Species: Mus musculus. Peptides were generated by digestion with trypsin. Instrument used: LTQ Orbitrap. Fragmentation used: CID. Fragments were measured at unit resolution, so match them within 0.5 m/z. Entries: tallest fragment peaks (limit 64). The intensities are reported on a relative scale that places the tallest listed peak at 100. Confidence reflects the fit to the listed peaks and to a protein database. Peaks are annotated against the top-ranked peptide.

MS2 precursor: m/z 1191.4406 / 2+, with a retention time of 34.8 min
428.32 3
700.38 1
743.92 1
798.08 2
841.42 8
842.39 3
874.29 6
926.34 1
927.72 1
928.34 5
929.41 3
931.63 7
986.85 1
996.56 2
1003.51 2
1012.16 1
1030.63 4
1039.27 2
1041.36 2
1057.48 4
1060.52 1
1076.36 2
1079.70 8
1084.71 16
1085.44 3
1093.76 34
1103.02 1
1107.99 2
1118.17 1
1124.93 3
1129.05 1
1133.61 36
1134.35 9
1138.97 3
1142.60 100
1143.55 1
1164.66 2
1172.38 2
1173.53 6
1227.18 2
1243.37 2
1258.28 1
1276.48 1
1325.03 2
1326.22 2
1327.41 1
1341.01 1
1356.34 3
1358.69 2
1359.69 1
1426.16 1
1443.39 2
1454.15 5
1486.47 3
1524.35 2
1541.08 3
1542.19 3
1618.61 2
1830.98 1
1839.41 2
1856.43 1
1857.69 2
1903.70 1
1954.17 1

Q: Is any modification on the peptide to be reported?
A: Yep: phosphorylation on S1 and phosphorylation on S3.

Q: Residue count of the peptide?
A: 22 residues.

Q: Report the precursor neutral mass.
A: Applying (m/z − 1.00728) × 2 yields 2380.867 Da.

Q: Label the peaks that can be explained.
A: 428.32 y4, 841.42 y9, 928.34 y10 +S, 1057.48 y11 +E, 1172.38 y12 +D, 1243.37 y13 +A, 1486.47 y15 +KD, 1138.97 b9, 1325.03 b11 +AD, 1454.15 b12 +E, 1541.08 b13 +S, 1839.41 b17, 1039.27 y11-H2O, 798.08 b7-H3PO4, 1227.18 b11-H3PO4, 1356.34 b12-H3PO4, 1443.39 b13-H3PO4, 1856.43 b18-H3PO4, 1142.60 parent-H3PO4²⁺, 842.39 y9 isotope, 929.41 y10 isotope, 1326.22 b11 isotope, 1542.19 b13 isotope

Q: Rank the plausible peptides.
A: S[+79.9663]GS[+79.9663]EDEMKDADESPGSGDAPLK
ID confidence: 99%

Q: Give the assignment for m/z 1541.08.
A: The peak at m/z 1541.08 comes from b13, that is, the first 13 residues (SGSEDEMKDADES), charge 1+.

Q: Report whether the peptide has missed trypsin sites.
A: Cleavage did not occur after K8; the total is 1.

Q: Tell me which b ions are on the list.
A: b9, b11, b12, b13 and b17.